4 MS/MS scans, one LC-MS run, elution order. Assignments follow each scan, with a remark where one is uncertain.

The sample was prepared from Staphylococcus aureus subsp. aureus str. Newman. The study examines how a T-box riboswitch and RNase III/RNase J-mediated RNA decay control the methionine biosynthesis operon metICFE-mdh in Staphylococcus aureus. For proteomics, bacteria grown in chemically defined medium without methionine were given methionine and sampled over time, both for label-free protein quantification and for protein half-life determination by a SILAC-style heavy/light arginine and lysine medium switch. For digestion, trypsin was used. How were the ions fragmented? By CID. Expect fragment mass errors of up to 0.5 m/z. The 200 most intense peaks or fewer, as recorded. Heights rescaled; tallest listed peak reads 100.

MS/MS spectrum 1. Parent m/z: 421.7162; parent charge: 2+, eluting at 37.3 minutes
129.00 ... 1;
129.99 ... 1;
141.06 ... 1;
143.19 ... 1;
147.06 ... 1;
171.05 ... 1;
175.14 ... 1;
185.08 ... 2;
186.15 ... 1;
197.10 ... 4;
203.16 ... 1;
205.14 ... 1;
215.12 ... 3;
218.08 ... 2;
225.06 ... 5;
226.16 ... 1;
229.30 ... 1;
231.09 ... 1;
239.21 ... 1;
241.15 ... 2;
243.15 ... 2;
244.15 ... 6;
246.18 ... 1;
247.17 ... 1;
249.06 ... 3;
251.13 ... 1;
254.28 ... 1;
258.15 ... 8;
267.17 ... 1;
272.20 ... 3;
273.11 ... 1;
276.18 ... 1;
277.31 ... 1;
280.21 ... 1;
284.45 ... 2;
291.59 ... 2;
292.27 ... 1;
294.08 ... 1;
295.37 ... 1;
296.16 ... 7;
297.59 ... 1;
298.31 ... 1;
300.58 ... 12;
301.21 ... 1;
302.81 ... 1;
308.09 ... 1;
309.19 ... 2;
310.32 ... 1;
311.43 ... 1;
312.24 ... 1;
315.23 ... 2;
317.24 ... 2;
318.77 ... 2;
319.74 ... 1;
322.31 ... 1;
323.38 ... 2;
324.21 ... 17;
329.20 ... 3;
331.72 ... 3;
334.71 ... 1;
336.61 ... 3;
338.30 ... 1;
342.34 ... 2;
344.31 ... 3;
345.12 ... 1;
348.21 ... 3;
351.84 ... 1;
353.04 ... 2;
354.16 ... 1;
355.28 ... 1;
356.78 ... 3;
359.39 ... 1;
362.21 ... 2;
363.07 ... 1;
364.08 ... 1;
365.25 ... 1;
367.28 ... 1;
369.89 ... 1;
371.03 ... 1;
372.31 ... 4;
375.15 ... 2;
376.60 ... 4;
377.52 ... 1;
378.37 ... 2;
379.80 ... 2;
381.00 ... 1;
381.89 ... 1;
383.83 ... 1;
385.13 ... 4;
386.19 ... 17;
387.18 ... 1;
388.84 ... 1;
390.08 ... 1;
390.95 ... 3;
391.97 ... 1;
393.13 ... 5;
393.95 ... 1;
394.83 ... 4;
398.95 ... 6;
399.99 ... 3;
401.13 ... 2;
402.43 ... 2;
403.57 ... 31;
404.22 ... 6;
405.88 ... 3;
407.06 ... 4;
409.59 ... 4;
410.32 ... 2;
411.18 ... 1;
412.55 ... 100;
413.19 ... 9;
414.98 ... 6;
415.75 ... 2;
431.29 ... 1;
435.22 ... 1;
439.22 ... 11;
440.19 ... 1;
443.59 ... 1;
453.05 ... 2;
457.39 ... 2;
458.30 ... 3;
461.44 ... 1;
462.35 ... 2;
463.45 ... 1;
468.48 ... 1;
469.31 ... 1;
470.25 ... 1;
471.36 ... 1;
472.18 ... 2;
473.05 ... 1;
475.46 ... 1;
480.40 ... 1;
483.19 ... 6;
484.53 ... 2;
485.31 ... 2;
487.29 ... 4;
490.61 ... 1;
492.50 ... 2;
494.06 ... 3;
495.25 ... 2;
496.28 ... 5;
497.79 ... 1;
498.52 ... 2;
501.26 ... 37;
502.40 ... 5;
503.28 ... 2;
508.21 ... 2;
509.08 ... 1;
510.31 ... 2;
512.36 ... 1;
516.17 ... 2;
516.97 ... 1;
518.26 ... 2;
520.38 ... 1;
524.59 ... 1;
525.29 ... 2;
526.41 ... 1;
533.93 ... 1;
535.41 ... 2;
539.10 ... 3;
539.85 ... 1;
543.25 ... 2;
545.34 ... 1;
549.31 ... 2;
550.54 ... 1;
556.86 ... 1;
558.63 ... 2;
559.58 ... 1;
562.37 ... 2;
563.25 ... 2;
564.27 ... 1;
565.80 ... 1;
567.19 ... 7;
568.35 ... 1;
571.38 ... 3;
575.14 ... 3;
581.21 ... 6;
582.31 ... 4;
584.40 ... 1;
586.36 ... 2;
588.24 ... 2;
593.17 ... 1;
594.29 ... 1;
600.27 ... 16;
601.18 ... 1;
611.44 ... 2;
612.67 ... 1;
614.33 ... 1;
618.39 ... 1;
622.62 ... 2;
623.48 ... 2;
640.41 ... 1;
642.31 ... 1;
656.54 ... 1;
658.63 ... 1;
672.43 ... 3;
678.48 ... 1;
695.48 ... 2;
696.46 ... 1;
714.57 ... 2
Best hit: EIVNDSR[+10.0083] (prob. 85%) / EIVDNSR[+10.0083] (prob. 10%)
Peak assignments (best match):
272.20,y2 +SR[+10.0083]
501.26,y4 +ND
600.27,y5 +V
300.58,y5^2
571.38,b5
483.19,y4-H2O
225.06,b2-H2O
324.21,b3-H2O
439.22,b4-NH3
215.12,a2
412.55,precursor-H2O^2
440.19,b4-NH3 iso1
502.40,y4 iso1
601.18,y5 iso1

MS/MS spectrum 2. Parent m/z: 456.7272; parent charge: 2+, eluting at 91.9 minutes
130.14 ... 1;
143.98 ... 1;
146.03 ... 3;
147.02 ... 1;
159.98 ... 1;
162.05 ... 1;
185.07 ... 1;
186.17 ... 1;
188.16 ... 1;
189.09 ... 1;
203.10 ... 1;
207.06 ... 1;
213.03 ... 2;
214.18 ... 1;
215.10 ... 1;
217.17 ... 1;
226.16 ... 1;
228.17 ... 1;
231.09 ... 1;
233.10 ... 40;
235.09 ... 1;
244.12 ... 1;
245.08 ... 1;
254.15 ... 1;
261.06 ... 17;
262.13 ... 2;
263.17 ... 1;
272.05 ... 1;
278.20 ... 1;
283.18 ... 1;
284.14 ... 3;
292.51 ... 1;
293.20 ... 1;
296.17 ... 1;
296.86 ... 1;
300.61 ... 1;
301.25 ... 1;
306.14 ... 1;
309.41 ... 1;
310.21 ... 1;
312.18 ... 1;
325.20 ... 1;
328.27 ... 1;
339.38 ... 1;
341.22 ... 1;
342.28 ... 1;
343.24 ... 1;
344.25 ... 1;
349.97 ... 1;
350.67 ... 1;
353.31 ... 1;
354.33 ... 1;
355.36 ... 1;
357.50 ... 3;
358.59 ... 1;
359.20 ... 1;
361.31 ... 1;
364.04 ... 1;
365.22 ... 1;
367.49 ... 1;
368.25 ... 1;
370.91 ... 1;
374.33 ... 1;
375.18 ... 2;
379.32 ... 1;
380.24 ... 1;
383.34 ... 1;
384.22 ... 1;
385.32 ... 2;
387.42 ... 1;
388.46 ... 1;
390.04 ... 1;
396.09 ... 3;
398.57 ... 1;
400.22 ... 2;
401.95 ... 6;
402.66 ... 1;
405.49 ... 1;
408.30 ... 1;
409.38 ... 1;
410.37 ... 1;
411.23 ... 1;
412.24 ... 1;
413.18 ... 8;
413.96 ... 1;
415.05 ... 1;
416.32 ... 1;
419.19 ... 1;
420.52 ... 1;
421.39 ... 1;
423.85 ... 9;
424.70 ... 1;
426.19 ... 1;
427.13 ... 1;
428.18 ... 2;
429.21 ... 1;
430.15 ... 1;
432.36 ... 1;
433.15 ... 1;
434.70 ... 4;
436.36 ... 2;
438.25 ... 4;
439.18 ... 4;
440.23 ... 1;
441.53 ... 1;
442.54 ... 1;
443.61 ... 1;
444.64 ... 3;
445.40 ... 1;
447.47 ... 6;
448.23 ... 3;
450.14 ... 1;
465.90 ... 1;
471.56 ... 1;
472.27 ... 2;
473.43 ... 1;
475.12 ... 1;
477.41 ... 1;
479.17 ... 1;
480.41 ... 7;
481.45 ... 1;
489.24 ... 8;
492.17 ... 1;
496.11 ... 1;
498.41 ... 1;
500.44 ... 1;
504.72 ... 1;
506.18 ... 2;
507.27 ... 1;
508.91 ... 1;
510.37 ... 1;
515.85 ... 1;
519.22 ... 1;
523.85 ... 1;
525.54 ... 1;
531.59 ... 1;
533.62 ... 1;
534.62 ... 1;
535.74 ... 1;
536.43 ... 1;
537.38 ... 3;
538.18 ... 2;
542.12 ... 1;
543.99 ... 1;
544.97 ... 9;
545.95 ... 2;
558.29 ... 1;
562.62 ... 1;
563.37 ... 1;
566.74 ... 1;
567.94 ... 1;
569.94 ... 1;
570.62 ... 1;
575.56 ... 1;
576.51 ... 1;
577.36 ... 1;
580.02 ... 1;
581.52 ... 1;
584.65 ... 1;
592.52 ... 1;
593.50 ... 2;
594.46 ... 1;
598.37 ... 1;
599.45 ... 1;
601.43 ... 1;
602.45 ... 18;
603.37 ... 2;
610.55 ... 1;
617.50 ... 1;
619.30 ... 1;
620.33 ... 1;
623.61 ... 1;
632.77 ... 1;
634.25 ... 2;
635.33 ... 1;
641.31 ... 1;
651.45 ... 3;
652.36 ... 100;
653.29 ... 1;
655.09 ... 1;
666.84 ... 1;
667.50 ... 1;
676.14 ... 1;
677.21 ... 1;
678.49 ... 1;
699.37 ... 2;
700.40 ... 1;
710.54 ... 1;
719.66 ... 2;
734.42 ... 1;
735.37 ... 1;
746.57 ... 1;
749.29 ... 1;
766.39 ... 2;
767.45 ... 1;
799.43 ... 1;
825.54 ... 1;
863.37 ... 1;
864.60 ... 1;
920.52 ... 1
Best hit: [+26.0157]-SFYNLDK (prob. 80%)
Peak assignments:
262.13,y2 +DK
489.24,y4 +NL
652.36,y5 +Y
261.06,b2 +[+26.0157]-SF
538.18,b4 +YN
651.45,b5 +L
233.10,a2
396.09,a3
653.29,y5 iso1

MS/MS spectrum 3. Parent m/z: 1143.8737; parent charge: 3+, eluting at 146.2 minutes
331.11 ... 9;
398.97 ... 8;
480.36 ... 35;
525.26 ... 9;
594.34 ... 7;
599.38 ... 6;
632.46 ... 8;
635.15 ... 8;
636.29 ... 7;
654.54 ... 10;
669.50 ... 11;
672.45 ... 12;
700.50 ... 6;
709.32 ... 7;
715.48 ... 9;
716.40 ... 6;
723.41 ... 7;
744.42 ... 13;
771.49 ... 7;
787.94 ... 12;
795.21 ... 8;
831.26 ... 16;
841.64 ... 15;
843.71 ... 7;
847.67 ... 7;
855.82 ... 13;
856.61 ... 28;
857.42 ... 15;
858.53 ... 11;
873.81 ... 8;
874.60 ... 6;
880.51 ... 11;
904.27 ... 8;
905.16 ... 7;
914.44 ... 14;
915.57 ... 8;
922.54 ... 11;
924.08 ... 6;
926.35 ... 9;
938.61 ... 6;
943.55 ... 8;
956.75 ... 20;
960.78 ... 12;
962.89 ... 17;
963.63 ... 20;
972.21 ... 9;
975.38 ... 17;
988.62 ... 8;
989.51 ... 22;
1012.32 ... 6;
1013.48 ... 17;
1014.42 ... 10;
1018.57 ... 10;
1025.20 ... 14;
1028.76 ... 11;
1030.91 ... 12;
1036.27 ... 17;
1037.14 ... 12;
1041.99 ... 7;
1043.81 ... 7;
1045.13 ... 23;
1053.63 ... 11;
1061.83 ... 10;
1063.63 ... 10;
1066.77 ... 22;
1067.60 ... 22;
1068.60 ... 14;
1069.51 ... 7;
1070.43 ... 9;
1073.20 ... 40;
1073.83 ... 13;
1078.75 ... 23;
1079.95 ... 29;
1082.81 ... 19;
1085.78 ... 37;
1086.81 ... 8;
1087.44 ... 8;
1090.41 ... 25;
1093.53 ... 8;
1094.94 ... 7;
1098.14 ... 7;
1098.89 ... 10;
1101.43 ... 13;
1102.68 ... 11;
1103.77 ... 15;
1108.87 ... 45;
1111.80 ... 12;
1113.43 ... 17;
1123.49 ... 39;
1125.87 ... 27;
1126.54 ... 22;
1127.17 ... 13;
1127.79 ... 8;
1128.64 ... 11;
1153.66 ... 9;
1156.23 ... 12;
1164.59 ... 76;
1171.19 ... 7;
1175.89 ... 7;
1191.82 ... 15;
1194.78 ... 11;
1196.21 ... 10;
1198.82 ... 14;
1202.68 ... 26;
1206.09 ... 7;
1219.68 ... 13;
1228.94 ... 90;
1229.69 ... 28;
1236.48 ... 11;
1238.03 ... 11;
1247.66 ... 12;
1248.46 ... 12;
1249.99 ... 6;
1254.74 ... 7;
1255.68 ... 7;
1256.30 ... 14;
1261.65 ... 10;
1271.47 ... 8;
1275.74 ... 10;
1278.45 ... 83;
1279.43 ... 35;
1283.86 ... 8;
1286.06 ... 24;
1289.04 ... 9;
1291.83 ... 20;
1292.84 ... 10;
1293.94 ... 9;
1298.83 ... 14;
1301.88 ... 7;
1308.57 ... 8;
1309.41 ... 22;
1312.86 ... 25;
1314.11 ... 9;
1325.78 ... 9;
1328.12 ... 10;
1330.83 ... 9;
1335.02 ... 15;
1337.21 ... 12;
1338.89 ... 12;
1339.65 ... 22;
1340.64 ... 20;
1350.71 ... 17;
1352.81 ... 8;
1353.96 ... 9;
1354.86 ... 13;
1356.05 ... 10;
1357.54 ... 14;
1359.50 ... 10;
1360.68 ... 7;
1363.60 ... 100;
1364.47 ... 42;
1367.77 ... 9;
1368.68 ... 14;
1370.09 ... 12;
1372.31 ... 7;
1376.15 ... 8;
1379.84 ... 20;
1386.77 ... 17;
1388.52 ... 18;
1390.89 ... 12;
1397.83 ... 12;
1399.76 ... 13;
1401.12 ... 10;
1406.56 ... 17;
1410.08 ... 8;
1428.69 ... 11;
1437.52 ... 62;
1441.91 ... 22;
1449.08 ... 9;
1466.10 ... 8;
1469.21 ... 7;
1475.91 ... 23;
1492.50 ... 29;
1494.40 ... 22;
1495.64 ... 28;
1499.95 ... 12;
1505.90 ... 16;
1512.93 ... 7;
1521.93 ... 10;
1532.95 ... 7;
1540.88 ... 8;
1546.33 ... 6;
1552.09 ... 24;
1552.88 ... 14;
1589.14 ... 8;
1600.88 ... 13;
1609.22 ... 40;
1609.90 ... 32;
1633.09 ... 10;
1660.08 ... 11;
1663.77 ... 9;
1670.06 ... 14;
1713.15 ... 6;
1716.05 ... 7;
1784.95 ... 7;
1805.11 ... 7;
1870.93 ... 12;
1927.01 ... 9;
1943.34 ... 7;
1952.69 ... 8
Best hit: VLNDDFGLVEGLMTTIHAYTGDQN[+0.9840]TQDAPHR (prob. 55%) / VLNDDFGLVEGLMTTIHAYTGDQNTQ[+0.9840]DAPHR (prob. 25%) / VLNDDFGLVEGLMTTIHAYTGDQ[+0.9840]NTQDAPHR (prob. 10%)
Peak assignments (best match):
480.36,y4
723.41,y6 +QD
1067.60,y9 +QN[+0.9840]T
856.61,y15^2
963.63,y17^2 +TI
1164.59,y21^2
1228.94,y22^2 +E
1278.45,y23^2 +V
1363.60,y25^2 +GL
1437.52,y26^2 +F
1609.22,y29^2 +NDD
1073.20,y29^3
1102.68,b10
1927.01,b18
1475.91,b27^2
1254.74,b12-H2O
1255.68,b12-NH3
1068.60,y9 iso1

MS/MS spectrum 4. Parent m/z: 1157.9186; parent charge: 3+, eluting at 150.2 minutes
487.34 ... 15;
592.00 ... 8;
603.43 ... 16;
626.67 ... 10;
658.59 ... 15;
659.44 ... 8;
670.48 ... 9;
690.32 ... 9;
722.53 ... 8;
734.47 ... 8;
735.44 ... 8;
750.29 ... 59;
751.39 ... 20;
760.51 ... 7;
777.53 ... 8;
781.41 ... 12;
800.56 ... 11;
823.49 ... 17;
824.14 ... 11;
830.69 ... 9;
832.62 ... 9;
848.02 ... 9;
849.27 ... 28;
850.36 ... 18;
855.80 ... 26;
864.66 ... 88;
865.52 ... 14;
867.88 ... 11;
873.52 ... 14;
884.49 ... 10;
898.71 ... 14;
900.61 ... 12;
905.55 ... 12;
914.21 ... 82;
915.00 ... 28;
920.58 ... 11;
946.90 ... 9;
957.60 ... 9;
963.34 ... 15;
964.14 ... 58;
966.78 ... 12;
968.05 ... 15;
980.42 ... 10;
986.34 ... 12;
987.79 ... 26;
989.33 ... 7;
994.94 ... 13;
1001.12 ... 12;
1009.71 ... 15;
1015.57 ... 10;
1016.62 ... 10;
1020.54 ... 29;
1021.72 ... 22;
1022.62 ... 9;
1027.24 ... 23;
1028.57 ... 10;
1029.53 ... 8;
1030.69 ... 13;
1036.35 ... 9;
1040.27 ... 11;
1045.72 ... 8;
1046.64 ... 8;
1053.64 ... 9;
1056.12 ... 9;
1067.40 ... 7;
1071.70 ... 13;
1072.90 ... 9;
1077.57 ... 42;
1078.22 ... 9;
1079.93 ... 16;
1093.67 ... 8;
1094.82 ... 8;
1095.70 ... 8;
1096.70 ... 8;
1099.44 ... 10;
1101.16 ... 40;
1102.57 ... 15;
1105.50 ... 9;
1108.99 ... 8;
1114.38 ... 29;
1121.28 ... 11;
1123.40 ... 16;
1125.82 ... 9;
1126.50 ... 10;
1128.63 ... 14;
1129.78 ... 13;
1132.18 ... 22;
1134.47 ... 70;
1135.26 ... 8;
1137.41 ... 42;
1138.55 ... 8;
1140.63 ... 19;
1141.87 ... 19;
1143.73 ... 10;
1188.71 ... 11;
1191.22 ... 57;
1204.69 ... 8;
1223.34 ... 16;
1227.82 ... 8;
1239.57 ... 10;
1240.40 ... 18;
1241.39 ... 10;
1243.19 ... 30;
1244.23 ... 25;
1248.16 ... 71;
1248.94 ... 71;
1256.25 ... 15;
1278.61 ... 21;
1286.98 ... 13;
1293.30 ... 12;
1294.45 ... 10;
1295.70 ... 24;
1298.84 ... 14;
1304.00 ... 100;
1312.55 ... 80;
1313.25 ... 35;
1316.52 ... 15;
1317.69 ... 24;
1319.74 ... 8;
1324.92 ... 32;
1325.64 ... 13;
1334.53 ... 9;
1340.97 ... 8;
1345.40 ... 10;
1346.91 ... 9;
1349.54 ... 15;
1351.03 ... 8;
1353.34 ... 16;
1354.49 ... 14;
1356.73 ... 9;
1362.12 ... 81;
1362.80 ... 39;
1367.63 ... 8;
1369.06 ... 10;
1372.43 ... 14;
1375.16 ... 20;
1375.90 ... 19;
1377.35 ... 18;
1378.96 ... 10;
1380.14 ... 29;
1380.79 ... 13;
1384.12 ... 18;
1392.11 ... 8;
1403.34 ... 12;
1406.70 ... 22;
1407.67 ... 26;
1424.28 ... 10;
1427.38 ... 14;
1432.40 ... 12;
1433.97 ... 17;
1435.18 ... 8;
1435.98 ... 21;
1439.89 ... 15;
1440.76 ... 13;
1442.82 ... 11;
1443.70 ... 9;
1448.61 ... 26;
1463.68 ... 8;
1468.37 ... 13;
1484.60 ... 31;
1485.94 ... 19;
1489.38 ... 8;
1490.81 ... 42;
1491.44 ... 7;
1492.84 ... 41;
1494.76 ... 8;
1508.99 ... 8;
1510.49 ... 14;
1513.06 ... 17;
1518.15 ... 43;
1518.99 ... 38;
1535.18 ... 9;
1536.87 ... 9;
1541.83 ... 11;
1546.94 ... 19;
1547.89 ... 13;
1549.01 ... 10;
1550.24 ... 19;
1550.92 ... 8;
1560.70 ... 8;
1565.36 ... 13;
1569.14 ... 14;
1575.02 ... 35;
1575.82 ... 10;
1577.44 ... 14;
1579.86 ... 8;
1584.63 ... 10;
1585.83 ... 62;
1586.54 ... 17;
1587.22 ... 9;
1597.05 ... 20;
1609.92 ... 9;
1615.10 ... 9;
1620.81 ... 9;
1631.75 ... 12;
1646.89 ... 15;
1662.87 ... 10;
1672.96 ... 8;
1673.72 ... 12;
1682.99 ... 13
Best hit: [+26.0157]-IYADNFVQDLNNLVVGANEDGYHLINVNVGR (prob. 35%)
Peak assignments:
884.49,y8
1356.73,y12
864.66,y16^2
914.21,y17^2 +V
1134.47,y21^2
1248.16,y23^2 +DL
1312.55,y24^2 +Q
1362.12,y25^2 +V
750.29,b6
849.27,b7 +V
1319.74,b11
1407.67,b25^2
1620.81,b29^2
751.39,b6 iso1
850.36,b7 iso1